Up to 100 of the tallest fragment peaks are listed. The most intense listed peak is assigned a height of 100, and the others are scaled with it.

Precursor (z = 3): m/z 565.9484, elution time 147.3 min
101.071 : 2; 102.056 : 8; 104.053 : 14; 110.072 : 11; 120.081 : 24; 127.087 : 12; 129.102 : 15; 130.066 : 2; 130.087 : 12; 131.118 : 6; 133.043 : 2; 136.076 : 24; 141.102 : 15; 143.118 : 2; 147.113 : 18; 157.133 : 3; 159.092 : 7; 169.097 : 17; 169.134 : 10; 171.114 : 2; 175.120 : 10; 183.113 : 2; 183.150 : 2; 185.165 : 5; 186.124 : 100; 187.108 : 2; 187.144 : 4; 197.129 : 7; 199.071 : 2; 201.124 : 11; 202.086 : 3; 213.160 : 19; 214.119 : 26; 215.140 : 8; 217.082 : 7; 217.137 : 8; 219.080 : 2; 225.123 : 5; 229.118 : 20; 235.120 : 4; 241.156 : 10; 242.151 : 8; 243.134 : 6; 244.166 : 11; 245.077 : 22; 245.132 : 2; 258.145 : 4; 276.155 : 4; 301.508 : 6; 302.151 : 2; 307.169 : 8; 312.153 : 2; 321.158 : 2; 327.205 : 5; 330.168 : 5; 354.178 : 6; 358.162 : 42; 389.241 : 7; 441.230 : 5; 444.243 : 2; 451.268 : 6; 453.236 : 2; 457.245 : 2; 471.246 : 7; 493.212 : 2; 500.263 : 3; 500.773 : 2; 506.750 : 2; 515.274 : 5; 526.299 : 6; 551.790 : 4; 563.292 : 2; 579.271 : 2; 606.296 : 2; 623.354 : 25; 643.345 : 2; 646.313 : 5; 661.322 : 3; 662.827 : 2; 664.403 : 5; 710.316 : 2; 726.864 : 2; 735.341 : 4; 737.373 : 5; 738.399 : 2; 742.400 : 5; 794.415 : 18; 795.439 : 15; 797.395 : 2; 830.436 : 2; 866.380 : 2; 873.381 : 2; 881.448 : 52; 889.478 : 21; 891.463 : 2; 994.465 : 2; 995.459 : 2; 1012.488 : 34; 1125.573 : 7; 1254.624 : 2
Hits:
  NVLDELMSGNPHLEK, high, 99%
Chemical formula: C72H118N20O25S; Backbone bonds with an ion: 12 of 14; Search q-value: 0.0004; Source protein: Calcineurin B homologous protein 3 (TESC, A0AVX7); Organism: Gallus gallus; Precursor neutral mass: 1694.823 Da; Residues whose order the peaks leave open: N1-V2, G9-N10
Interpreted peaks: y1 at 147.11, y2 at 276.16, y3 at 389.24, y4 at 526.30, y5 at 623.35, y7 at 794.42, y8 at 881.45, y8++ at 441.23, y9 at 1012.49, y9++ at 506.75, y10 at 1125.57, y10++ at 563.29, y11 at 1254.62, b2 at 214.12, b3 at 327.21, y1-H2O at 129.10, y1-NH3 at 130.09, y2-H2O at 258.15, y2-NH3++ at 130.07, y9-NH3 at 995.46, b7-H2O at 797.40, a2 at 186.12, int. VL-CO at 185.17, int. LD-CO at 201.12, int. VL at 213.16, int. EL-CO at 215.14, int. DE-CO at 217.08, int. LM-CO at 217.14, int. MS at 219.08, int. EL-H2O at 225.12, int. LD at 229.12, int. PH at 235.12, int. EL at 243.13, int. DE at 245.08, int. LM at 245.13, int. LDE at 358.16, int. LDEL at 471.25, E immonium at 102.06, M immonium at 104.05, H immonium at 110.07

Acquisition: Sample details: organism: Gallus gallus; fraction: high-pH fraction 7. Peptides were generated by digestion with trypsin. The mass spectrometer used was Q Exactive, with HCD as the fragmentation method.